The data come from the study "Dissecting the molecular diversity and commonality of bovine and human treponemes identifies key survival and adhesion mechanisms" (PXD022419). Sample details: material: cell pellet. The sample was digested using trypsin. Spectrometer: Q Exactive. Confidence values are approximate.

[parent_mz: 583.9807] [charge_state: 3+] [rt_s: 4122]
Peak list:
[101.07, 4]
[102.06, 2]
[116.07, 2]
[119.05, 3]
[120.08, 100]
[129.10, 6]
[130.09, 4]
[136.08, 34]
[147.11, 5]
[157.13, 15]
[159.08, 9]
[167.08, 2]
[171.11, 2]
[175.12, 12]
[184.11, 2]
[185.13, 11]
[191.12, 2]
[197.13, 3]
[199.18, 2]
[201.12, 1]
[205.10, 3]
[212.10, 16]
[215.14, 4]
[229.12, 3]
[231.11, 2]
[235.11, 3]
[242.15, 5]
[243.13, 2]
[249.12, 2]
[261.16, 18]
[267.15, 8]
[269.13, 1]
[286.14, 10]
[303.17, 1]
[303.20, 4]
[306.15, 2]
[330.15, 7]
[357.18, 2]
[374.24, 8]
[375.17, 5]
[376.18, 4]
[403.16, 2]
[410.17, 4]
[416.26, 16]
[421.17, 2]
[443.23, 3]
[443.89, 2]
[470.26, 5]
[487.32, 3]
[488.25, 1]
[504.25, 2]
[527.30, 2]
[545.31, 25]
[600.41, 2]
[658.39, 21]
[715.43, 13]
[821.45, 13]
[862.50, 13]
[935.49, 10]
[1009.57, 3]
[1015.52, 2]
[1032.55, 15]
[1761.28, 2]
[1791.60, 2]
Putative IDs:
- LALGDFTPNYLELQR	0.99
Modifications: none | Formula: C80H124N20O24 | Error: +6.0 ppm | Matched intensity: 67% | Cleavages seen: 9 of 14 | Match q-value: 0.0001 | Protein match: Methyl-accepting transducer domain-containing protein (HMPREF9195_00031, A0AA87NP90) | Residues: 245-259 | Observed mass: 1748.920 Da | Order not fixed by the main ion series: L1-A2, L3-D5, F6-T7, L13-Q14
Interpreted peaks: 120.08 (Imm-F) | 136.08 (Imm-Y) | 545.31 (y4) | 658.39 (y5) | 212.10 (int PN) | 416.26 (y3) | 157.13 (a2) | 1032.55 (y8) | 821.45 (y6) | 175.12 (y1) | 185.13 (b2) | 935.49 (y7) | 242.15 (int LQ) | 375.17 (int PNY) | 470.26 (b5) | 215.14 (int LE-CO) | 101.07 (Imm-Q) | 184.11 (int PN-CO) | 1015.52 (y8-NH3) | 171.11 (int LG) | 357.18 (int ALGD) | 231.11 (int FT-H2O) | 102.06 (Imm-E) | 249.12 (int FT) | 243.13 (int LE) | 527.30 (y4-H2O) | 421.17 (int GDFT) | 488.25 (int PNYL)
Likely also present: SAFFDIIAGVK, 2+, precursor 584.33. Ions: 147.11 (y1) | 159.08 (b2) | 303.20 (y3) | 306.15 (b3) | 374.24 (y4) | 487.32 (y5) | 600.41 (y6) | 715.43 (y7) | 862.50 (y8) | 1009.57 (y9)